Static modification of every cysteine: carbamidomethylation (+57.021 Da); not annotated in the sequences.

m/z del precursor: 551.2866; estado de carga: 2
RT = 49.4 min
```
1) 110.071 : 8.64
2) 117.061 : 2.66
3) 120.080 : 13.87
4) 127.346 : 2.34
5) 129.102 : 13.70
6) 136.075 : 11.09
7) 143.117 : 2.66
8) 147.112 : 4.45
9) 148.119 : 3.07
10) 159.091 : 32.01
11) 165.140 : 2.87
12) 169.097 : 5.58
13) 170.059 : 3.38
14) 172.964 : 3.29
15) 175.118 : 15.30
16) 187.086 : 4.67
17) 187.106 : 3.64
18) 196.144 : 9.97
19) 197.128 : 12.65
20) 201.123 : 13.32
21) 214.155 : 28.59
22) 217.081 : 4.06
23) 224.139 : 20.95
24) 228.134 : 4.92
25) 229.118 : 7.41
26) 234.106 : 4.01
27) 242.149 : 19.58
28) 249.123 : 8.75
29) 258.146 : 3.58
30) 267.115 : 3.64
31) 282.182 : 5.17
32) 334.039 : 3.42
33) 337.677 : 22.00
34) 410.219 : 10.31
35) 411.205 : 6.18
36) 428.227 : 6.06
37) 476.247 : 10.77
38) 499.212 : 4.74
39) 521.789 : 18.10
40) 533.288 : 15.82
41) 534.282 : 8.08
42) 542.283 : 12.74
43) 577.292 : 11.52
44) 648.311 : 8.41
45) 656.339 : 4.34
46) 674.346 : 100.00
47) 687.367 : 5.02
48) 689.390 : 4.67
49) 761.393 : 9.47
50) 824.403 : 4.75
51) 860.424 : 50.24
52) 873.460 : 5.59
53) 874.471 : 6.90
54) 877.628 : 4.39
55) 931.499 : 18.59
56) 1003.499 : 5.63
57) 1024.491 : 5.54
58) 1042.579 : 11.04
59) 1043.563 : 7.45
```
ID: QLWPTATER [99%]
Calculated monoisotopic mass: 1100.5615 Da
Precursor error: -2.5 ppm
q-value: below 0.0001
Source protein: Phospholipid-transporting ATPase IH (ATP11A, P98196)
Taxon: Homo sapiens
Stretches of unproven order: Q1-L2, A6-E8
Peaks accounted for:
m/z 674.346: y6
m/z 860.424: y7
m/z 159.091: Imm-W
m/z 214.155: a2
m/z 337.677: y6^2+
m/z 224.139: b2-H2O
m/z 242.149: b2
m/z 175.118: y1
m/z 542.283: parent-H2O^2+
m/z 577.292: y5
m/z 476.247: y4
m/z 410.219: b3-H2O
m/z 411.205: b3-NH3
m/z 428.227: b3
m/z 656.339: y6-H2O

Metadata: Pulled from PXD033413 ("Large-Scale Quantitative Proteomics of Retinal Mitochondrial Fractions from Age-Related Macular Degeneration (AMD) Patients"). The sample was sourced from Homo sapiens. Experimental condition: material: retinal pigment epithelium, organelle-enriched fraction; clinical group: early AMD (Minnesota Grading System stage 2). Enzyme: trypsin. Measurements were performed with Orbitrap Fusion Lumos as the instrument.